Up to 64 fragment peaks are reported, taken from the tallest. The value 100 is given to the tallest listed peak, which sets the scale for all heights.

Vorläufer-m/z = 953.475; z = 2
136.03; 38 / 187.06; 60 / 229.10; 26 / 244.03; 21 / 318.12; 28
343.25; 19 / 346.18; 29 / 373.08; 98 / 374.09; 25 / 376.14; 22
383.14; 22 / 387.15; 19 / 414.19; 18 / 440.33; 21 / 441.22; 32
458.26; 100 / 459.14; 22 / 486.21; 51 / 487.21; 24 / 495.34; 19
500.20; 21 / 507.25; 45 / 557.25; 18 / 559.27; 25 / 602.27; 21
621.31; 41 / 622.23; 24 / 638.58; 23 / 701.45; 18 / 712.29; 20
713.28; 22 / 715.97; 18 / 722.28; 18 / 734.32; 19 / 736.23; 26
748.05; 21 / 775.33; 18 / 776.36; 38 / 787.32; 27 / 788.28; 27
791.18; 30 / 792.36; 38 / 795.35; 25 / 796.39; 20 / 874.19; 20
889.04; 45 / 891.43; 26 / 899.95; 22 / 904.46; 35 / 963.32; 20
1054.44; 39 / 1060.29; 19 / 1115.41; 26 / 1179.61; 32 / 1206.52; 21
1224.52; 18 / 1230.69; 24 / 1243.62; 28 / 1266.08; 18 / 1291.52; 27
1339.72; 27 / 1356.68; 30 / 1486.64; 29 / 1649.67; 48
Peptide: DAGEIIQGM(ox)AIAVNMGATK 0.99
PTMs: oxidation on M9 | Molecular formula: C79H136N22O28S2 | Calculated mass: 1904.9336 Da | Explained intensity: 30% | Backbone bonds with an ion: 10 of 18 | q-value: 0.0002 | Source protein: Glutathione reductase (Tery_4747, Q10VM1) | Protein's organism: Trichodesmium erythraeum | Order not shown by the fragments: D1-A2, I6-Q7, G8-A10, A12-V13, G16-K19
Fragment annotation: 187.06 [b2], 244.03 [b3], 373.08 [b4], 374.09 [b4 M+1], 376.14 [y4], 458.26 [a5], 486.21 [b5], 507.25 [y5], 621.31 [y6], 904.46 [y9], 1115.41 [b11], 1179.61 [y12]

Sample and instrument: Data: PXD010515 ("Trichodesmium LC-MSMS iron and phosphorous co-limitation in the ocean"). Sample source (organism): Trichodesmium erythraeum IMS101. Experimental condition: strain: IMS101. The proteins underwent trypsin digestion. The data come from Orbitrap Fusion. Fragment tolerance: 0.5 m/z.